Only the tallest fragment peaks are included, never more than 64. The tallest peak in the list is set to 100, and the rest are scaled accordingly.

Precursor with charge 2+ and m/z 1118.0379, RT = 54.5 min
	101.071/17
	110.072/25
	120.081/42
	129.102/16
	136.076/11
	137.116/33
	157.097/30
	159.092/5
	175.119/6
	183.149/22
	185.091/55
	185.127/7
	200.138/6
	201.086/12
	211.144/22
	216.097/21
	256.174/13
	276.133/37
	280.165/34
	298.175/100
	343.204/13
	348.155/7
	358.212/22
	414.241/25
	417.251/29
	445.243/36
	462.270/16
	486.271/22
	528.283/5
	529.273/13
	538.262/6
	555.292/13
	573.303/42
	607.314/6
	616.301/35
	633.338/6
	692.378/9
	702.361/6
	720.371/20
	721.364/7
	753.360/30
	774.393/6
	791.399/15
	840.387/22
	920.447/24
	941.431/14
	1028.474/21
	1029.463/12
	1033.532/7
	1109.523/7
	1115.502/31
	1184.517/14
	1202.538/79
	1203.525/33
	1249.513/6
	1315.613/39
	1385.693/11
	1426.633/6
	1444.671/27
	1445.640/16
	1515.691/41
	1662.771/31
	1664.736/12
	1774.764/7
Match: SPLFQFAEISSSTSHSDASTK(+8)
How sure: 99%
Alternatives: nothing close
PTMs: a heavy SILAC label on K21 | Chemical formula: C90[13C]6H147N23[15N]2O36 | Theoretical neutral mass: 2234.0583 Da | Bonds covered: 18 of 20 | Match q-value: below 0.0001 | Protein: HMG box transcription factor BBX (BBX, Q8WY36)
Peak annotations:
m/z 101.071: immonium Q
m/z 110.072: immonium H
m/z 120.081: immonium F
m/z 137.116: y1-H2O
m/z 157.097: a2
m/z 183.149: int PL-CO
m/z 185.091: b2
m/z 201.086: int AE
m/z 211.144: int PL
m/z 256.174: y2
m/z 276.133: int FQ
m/z 280.165: b3-H2O
m/z 298.175: b3
m/z 343.204: y3
m/z 348.155: int FAE
m/z 358.212: int PLF
m/z 414.241: y4
m/z 417.251: a4
m/z 445.243: b4
m/z 486.271: int PLFQ
m/z 529.273: y5
m/z 555.292: b5-H2O
m/z 573.303: b5
m/z 616.301: y6
m/z 633.338: int PLFQF
m/z 692.378: a6
m/z 702.361: b6-H2O
m/z 720.371: b6
m/z 753.360: y7
m/z 774.393: b7-NH3
m/z 791.399: b7
m/z 840.387: y8
m/z 920.447: b8
m/z 941.431: y9
m/z 1028.474: y10
m/z 1033.532: b9
m/z 1109.523: prec-NH3^2
m/z 1115.502: y11
m/z 1184.517: y12-H2O
m/z 1202.538: y12
m/z 1315.613: y13
m/z 1426.633: y14-H2O
m/z 1444.671: y14
m/z 1515.691: y15
m/z 1662.771: y16

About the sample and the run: Biological source: Homo sapiens. Peptides were generated by digestion with trypsin. MS/MS on Q Exactive, fragmentation by HCD.